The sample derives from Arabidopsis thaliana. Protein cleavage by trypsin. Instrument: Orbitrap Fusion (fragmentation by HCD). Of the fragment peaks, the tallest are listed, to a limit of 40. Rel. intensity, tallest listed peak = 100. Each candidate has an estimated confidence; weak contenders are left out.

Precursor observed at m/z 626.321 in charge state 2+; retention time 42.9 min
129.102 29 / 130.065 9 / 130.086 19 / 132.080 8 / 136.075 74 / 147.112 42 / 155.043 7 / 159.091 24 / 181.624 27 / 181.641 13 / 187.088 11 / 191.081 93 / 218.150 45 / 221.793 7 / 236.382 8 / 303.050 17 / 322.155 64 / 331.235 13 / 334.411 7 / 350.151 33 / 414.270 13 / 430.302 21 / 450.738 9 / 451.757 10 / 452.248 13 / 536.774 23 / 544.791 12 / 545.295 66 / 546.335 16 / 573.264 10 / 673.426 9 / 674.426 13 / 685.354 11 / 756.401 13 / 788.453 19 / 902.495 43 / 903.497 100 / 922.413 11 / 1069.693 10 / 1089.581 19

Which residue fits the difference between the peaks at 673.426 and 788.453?
Peak-to-peak difference 115.027; matches aspartate (D), residue mass 115.027.

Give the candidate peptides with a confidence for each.
* YWNDKDVLAK, probability 99%

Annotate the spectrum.
m/z 136.075: immonium Y
m/z 322.155: a2
m/z 218.150: y2
m/z 902.495: y8
m/z 147.112: y1
m/z 350.151: b2
m/z 129.102: y1-H2O
m/z 159.091: immonium W
m/z 430.302: y4
m/z 788.453: y7
m/z 130.086: y1-NH3
m/z 331.235: y3
m/z 544.791: y9^2
m/z 673.426: y6

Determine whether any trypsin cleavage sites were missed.
The enzyme failed to cut after K5, giving a count of 1.

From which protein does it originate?
Ankyrin repeat domain-containing protein 2B (AKR2B, Q29Q26), residues 183 to 192 (not unique: other genes encoding it, 2).

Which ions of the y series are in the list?
y1, y2, y3, y4, y6, y7, y8 and y9.